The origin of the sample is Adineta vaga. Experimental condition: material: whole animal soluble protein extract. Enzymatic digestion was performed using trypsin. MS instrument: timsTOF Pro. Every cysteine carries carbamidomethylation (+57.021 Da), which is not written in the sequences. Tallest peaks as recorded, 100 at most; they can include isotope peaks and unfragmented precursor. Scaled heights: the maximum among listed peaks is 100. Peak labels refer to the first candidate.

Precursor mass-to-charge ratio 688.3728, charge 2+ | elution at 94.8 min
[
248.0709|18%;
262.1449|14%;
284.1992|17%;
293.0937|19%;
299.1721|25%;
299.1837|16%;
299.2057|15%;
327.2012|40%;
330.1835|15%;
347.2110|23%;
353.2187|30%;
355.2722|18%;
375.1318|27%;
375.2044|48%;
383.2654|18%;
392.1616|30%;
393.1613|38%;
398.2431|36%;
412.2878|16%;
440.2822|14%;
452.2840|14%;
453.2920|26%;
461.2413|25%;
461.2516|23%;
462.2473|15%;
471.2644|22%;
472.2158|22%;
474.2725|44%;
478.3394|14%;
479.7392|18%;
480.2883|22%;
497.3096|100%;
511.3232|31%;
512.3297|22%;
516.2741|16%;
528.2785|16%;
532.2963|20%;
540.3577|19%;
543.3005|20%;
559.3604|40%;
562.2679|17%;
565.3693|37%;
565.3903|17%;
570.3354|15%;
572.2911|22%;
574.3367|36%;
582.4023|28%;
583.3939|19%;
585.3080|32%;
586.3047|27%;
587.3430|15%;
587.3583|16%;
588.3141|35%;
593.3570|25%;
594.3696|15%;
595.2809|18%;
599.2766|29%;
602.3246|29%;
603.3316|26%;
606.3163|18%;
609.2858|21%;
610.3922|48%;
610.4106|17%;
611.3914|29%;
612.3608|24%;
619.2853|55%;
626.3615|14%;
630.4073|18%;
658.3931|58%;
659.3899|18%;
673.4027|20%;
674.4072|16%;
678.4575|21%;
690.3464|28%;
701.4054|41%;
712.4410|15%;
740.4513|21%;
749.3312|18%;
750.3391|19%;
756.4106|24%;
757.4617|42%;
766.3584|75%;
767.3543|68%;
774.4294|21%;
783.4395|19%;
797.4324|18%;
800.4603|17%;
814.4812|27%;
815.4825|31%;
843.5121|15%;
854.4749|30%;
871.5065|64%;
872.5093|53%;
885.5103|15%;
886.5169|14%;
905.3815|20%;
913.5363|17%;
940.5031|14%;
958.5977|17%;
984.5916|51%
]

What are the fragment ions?
293.0937 y2 +NC | 392.1616 y3 +V | 562.2679 y5 +GI | 619.2853 y6 +G | 766.3584 y7 +F | 284.1992 b3 +AVL | 383.2654 b4 +V | 497.3096 b5 +N | 610.3922 b6 +I | 757.4617 b7 +F | 814.4812 b8 +G | 871.5065 b9 +G | 984.5916 b10 +I | 375.1318 y3-NH3 | 749.3312 y7-NH3 | 480.2883 b5-NH3 | 854.4749 b9-NH3 | 355.2722 a4 | 582.4023 a6 | 843.5121 a9 | 327.2012 int(LVN) | 375.2044 int(NIF) | 474.2725 int(VNIF) | 611.3914 b6 isotope | 872.5093 b9 isotope

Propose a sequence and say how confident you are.
AVLVNIFGGIVNC (99%)

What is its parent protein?
Succinate--CoA ligase [ADP-forming] subunit beta, mitochondrial (XAT740_LOCUS45410, A0A815ZBF2, Adineta ricciae), residues 373 to 385 (not unique: other genes encoding it, 11).

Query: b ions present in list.
b3, b4, b5, b6, b7, b8, b9 and b10.